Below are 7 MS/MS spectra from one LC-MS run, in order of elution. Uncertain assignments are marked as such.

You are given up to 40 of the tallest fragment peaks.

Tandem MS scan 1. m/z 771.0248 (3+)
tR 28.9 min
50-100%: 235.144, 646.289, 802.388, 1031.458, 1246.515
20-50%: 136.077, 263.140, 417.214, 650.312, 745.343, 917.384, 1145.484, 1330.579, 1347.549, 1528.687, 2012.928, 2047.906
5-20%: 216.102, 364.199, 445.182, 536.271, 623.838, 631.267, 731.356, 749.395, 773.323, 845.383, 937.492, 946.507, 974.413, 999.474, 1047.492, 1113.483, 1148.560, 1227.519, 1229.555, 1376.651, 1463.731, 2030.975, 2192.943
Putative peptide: VYTATNVNTTTNNDGVNDNGAR
P(correct): 90%
Fragment assignments:
imm. Y 136.08
a2 235.14
b2 263.14
y4 417.21
b5 536.27
y6 646.29
b6 650.31
b7 749.40
y15-NH3^2+ 773.32
y8 802.39
y10 1031.46
b10-H2O 1047.49
y11 1145.48
b11-H2O 1148.56
y13-NH3 1330.58
b13-H2O 1376.65
b20-H2O 2047.91

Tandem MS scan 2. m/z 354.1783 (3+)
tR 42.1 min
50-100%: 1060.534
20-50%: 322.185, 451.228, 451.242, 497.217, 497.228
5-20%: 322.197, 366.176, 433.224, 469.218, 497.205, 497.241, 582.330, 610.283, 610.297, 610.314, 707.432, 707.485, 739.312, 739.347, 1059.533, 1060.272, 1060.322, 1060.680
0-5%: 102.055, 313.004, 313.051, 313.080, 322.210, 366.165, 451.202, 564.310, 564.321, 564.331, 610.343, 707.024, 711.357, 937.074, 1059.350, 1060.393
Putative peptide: LHDMLEFR
P(correct): 60%
Fragment assignments:
imm. E 102.06
y2 322.19
b3 366.18
y3-H2O 433.22
y3 451.23
a4 469.22
b4 497.22
y4 564.31
b5 610.30
b6 739.35

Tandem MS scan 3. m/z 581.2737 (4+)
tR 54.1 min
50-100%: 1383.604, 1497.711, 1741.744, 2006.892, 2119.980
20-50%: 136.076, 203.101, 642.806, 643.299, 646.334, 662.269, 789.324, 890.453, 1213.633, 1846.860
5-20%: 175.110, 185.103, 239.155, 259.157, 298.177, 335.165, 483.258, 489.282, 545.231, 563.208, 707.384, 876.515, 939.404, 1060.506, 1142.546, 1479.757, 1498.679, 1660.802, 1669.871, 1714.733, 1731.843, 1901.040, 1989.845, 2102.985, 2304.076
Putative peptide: TTIC[Carbamidomethyl]DAYNVAAHDPFSFQHK
P(correct): 99%
Fragment assignments:
imm. Y 136.08
a2 175.11
b2 203.10
b3-H2O 298.18
y11^2+ 642.81
y5 646.33
b6 662.27
y7 890.45
b8 939.40
y18^2+ 1060.51
y9 1142.55
y13 1497.71
y14 1660.80
y15 1731.84
y16 1846.86
y17-NH3 1989.85
y17 2006.89
y18-NH3 2102.99
y18 2119.98

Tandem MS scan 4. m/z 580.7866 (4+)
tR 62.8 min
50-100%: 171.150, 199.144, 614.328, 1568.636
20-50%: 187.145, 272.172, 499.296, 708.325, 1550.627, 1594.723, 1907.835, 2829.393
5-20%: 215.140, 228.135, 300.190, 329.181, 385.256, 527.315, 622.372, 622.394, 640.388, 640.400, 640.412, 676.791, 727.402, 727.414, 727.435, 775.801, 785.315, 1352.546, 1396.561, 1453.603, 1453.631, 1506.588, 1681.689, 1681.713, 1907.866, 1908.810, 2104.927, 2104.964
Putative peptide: no confident match

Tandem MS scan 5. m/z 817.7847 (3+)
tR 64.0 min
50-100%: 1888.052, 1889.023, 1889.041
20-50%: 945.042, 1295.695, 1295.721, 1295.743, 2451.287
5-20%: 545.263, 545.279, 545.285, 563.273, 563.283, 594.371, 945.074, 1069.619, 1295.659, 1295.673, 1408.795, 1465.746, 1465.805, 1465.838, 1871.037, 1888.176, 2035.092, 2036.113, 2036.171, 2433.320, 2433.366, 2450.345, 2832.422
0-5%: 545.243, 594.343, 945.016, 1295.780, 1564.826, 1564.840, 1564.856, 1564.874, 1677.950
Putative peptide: LSNTFPNIVGLPGSTTTHALLAAR
P(correct): 90%
Fragment assignments:
b5-H2O 545.28
b5 563.28
y19^2+ 945.04
y13 1295.70
y14 1408.80
y15 1465.81
y16 1564.87
y17 1677.95
y19-H2O 1871.04
y19 1889.04
y20 2036.11

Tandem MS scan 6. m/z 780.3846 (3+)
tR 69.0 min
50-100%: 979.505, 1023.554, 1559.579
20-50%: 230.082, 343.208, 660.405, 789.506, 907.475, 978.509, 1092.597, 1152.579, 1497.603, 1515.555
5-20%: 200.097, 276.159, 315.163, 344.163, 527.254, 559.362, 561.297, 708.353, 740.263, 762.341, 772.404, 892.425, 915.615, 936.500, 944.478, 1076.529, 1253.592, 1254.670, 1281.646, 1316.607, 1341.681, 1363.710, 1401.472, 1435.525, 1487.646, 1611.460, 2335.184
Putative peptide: EGVATVTNWQTESFETTLGLR
P(correct): 90%
Fragment assignments:
y5 559.36
y6 660.41
y8 936.50
y9 1023.55
y10 1152.58
b12 1316.61
y12-H2O 1363.71

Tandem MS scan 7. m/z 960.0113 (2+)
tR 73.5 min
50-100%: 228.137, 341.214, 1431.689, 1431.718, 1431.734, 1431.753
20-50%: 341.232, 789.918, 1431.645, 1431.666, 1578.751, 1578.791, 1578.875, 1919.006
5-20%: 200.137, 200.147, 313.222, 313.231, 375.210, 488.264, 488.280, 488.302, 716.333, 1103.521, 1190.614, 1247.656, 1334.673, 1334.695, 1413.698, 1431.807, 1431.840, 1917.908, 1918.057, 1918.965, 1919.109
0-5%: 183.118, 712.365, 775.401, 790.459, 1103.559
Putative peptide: NLIFPSGSTNLMQDILR
P(correct): 45%
Other candidates: NIIFPSGSTNLMQDILR, 45%
Leucine and isoleucine cannot be told apart here.
Fragment assignments, assuming the first:
a2 200.14
b2 228.14
a3 313.22
b3 341.21
b4 488.28
b7-NH3 712.37
y6 775.40
y10 1190.61
y11 1247.66
y12 1334.67
y13-H2O 1413.70
y13 1431.73
y14 1578.79
parent 1919.01

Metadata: The digestion used trypsin. The data come from TripleTOF 6600.